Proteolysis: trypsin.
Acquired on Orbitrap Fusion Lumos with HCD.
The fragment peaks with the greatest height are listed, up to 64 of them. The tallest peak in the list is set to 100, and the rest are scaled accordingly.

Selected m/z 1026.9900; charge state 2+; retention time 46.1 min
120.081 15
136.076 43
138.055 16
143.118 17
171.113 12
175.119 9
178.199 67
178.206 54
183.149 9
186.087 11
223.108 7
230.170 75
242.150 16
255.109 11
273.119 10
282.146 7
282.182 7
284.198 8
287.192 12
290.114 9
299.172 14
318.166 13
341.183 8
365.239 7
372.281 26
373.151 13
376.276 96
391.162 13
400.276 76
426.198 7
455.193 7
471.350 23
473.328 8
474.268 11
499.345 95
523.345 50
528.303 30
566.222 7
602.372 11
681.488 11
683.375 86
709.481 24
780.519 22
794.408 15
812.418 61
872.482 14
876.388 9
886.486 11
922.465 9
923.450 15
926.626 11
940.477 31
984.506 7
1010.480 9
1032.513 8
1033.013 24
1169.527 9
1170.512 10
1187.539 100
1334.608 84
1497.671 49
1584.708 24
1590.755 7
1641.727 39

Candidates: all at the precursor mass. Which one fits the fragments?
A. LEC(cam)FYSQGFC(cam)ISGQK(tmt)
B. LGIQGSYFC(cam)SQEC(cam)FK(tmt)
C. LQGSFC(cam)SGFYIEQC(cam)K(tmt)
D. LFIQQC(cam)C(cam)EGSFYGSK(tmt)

The peptide is LGIQGSYFC(cam)SQEC(cam)FK(tmt) (B). Match counts for b and y ions: 1 for A, 12 for B, 3 for C and 1 for D.

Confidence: confident
Assignments: 376.276 y1, 523.345 y2, 683.375 y3, 812.418 y4, 940.477 y5, 1187.539 y7, 1334.608 y8, 1497.671 y9, 1584.708 y10, 1641.727 y11, 171.113 b2, 284.198 b3, 794.408 y4-H2O, 922.465 y5-H2O, 923.450 y5-NH3, 1010.480 y6-NH3, 1169.527 y7-H2O, 1170.512 y7-NH3, 876.388 y12-H2O++, 143.118 a2, 186.087 internal QG, 242.150 internal IQ, 255.109 internal QGS-H2O, 273.119 internal QGS, 299.172 internal GIQ, 455.193 internal GSYF, 120.081 F immonium, 136.076 Y immonium, 230.170 cleaved tag